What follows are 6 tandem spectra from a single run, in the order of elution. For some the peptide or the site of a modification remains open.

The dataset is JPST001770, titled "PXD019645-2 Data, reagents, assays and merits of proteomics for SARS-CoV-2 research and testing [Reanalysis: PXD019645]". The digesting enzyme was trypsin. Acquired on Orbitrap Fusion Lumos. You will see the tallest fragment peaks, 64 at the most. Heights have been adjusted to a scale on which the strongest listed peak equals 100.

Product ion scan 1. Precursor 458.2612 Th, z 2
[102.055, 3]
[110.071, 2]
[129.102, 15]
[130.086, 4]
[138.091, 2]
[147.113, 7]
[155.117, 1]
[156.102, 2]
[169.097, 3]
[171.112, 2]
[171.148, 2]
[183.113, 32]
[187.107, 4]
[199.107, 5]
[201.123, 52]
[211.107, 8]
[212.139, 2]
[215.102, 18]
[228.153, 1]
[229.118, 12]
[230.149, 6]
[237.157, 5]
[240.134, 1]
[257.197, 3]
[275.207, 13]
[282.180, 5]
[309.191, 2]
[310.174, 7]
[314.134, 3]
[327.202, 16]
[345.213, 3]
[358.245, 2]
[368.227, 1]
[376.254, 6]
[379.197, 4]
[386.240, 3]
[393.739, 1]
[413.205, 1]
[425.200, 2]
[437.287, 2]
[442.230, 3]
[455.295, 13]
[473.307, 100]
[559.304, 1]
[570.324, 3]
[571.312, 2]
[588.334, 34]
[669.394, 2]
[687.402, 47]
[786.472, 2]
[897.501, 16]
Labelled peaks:
| m/z | ion |
|---|---|
| 473.307 | y4 |
| 327.202 | int. PTK |
| 129.102 | y1-H2O |
| 275.207 | y2 |
| 455.295 | y4-H2O |
| 147.113 | y1 |
| 376.254 | y3 |
| 237.157 | y4^2 |
| 130.086 | y1-NH3 |
| 102.055 | a1 |
| 257.197 | y2-H2O |
| 425.200 | b4-H2O |
| 309.191 | int. PTK-H2O |
| 358.245 | y3-H2O |
| 786.472 | y7 |
| 393.739 | y7^2 |
| 228.153 | y4-H2O^2 |
Top hit: EAELPTKK - fairly confident, 85%
Modified residues: none
Cleavages seen: 5 of 7
Order not shown by the fragments: A2-L4

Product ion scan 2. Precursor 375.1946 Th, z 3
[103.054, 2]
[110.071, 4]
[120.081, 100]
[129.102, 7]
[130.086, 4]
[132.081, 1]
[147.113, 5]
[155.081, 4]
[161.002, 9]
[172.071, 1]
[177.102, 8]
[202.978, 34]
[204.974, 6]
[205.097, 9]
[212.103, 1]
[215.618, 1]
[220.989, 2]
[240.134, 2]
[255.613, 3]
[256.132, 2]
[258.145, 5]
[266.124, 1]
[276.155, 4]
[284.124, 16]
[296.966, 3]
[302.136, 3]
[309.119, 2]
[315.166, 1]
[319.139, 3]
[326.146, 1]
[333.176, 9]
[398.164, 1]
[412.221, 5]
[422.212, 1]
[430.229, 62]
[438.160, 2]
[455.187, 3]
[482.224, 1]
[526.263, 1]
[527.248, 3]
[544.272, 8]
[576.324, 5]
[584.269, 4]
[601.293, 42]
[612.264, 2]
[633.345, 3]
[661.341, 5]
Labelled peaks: none made
Top hit: no confident match

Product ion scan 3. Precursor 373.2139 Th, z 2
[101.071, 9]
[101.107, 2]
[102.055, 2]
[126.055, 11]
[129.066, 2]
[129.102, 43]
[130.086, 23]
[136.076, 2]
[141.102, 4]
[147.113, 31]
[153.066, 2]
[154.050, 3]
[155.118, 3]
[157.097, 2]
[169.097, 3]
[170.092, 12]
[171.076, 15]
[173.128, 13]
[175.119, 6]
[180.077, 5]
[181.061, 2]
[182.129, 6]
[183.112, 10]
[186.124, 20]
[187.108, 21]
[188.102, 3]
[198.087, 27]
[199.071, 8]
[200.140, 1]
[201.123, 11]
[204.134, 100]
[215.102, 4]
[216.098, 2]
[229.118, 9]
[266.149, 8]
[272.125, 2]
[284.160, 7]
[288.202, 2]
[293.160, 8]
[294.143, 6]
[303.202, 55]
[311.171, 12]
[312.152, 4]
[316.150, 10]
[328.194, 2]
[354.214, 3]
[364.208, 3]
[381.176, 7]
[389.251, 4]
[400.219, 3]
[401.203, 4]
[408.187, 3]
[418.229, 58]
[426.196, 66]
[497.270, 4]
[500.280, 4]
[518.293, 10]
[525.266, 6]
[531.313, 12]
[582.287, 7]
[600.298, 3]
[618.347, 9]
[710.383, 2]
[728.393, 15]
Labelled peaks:
| m/z | ion |
|---|---|
| 204.134 | y2 |
| 129.102 | y1-H2O |
| 147.113 | y1 |
| 130.086 | y1-NH3 |
| 187.108 | y2-NH3 |
| 186.124 | y2-H2O |
| 518.293 | y5 |
| 101.071 | a1 |
| 582.287 | b6-NH3 |
| 525.266 | b5-NH3 |
| 500.280 | y5-H2O |
| 364.208 | p-H2O^2 |
| 101.107 | K immonium |
| 200.140 | a2 |
Top hit: QVINSGK - doubtful, 25%; else DIGAGKGK - doubtful, 20%
More than one sequence is compatible with the scan.
Apparently also in the isolation window: QSIDVGK (2+, m/z 373.71): b2 216.098, y3 303.202, y4 418.229, y5 531.313, b6 600.298, y6 618.347

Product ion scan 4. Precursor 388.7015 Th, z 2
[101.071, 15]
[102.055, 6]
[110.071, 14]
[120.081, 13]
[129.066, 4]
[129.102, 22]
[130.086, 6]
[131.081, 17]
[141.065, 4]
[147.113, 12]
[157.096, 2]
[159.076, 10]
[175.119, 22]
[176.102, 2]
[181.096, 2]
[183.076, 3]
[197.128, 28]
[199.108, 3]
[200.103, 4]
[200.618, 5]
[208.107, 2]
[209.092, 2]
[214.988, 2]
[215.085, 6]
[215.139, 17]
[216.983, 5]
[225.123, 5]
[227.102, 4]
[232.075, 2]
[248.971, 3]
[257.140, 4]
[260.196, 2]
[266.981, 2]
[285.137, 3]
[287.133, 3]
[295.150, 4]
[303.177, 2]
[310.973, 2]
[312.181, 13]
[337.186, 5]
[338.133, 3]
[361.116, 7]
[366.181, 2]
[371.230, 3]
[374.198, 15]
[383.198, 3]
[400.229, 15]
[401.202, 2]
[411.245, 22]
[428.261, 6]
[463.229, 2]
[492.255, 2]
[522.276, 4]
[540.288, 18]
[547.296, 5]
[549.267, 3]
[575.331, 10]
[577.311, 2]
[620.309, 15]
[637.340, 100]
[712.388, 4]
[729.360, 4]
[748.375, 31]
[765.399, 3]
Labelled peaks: none made
Top hit: none found

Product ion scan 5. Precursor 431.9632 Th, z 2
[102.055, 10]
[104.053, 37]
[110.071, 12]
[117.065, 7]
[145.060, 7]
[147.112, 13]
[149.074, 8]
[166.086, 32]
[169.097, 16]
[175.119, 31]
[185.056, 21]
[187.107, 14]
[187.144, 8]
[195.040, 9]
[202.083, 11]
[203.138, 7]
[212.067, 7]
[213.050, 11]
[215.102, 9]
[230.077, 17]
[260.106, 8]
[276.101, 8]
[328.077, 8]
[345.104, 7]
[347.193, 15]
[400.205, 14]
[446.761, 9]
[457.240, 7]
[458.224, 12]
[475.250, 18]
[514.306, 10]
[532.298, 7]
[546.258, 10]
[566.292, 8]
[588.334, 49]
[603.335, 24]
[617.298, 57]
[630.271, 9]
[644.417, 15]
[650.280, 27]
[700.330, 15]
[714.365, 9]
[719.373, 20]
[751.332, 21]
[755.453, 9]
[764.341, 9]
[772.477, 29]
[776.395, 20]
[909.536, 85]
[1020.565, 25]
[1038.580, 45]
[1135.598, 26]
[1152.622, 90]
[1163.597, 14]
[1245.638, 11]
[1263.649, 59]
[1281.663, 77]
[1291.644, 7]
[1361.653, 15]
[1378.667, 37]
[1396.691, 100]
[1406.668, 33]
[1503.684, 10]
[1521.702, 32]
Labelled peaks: none made
Top hit: no reliable match

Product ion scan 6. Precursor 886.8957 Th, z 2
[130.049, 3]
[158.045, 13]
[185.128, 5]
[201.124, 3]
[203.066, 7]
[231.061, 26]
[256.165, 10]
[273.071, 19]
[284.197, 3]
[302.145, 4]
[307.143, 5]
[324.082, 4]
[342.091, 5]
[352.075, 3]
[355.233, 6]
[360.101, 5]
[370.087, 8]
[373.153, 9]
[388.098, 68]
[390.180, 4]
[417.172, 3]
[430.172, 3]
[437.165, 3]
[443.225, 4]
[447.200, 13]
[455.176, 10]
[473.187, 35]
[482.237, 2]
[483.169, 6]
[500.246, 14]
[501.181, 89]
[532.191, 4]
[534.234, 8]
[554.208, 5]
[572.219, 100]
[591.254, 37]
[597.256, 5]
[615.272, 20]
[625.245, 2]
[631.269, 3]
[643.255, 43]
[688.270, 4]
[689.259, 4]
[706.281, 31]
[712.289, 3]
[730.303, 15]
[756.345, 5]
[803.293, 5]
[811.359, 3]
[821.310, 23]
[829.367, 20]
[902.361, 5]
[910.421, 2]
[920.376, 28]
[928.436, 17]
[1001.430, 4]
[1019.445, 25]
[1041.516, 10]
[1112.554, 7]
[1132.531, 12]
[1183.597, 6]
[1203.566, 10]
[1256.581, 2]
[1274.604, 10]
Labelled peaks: none made
Top hit: unknown